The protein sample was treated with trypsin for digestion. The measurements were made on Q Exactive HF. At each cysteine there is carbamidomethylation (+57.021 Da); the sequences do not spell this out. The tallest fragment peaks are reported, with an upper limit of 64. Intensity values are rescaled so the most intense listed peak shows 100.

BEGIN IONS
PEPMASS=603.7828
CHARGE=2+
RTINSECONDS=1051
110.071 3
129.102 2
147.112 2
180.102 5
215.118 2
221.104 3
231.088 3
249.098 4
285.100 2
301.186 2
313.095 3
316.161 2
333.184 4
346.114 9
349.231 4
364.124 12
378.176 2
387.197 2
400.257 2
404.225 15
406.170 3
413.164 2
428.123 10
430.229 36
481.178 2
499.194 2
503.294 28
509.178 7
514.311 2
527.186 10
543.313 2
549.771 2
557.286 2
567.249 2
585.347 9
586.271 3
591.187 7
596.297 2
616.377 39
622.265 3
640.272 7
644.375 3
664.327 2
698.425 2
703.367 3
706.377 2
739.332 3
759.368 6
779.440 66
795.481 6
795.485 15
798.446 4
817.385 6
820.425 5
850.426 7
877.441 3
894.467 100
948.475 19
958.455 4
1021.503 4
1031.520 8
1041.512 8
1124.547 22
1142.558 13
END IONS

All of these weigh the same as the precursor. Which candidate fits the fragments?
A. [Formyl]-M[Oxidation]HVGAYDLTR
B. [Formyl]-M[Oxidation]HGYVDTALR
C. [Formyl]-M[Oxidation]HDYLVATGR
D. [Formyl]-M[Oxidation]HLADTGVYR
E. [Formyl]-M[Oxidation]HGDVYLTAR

Answer: C
b and y ions that find a matching peak: 3 for A, 3 for B, 10 for C, 3 for D and 3 for E.

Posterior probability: 90%
Explained peaks: y3 333.184, y4 404.225, y5 503.294, y6 616.377, y7 779.440, y8 894.467, y9 1031.520, b2 313.095, b3 428.123, b4 591.187, y3-NH3 316.161, y4-NH3 387.197, y8-NH3 877.441, b2-CH4SO 249.098, b3-CH4SO 364.124, b4-CH4SO 527.186, b5-CH4SO 640.272, a2 285.100, immonium H 110.071